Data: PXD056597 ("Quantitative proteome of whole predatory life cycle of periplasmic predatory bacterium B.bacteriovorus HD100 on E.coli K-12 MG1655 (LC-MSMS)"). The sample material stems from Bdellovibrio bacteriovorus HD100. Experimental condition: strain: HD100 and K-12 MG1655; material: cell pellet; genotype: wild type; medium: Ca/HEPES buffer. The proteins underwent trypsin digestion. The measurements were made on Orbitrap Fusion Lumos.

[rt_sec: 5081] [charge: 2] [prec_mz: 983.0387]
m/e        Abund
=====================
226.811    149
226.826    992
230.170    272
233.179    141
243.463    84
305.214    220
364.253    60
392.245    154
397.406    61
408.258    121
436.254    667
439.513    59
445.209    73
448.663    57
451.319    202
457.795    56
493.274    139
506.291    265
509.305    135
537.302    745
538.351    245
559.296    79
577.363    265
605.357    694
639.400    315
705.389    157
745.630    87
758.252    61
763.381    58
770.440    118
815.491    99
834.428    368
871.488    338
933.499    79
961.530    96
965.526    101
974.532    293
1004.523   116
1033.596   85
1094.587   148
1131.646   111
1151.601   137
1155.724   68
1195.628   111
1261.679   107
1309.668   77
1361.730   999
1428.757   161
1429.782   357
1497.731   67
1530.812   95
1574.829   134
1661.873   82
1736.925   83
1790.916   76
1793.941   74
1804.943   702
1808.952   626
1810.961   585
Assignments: 451.32 y1 +K[TMTpro], 538.35 y2 +S, 639.40 y3 +T, 770.44 y4 +M, 871.49 y5 +T, 1131.65 y7 +FI, 436.25 b1 +[TMTpro]-M, 537.30 b2 +T, 705.39 b4 +PA, 834.43 b5 +E, 1094.59 b7 +FI, 1195.63 b8 +T, 408.26 a1, 509.31 a2, 974.53 parent-NH3++, 445.21 PAEF internal, 305.21 tag ion
Ranking:
  [TMTpro]-MTPAEFITMTSK[TMTpro]: 99%
Modified residues: a TMTpro tag on the N-terminus and a TMTpro tag on K12; Molecular formula: C75[13C]14H147N15[15N]4O25S2; Theoretical neutral mass: 1964.0608 Da; Matched intensity: 33%; Backbone bonds with an ion: 9 of 11; Order taken from the database: P3-A4, F6-I7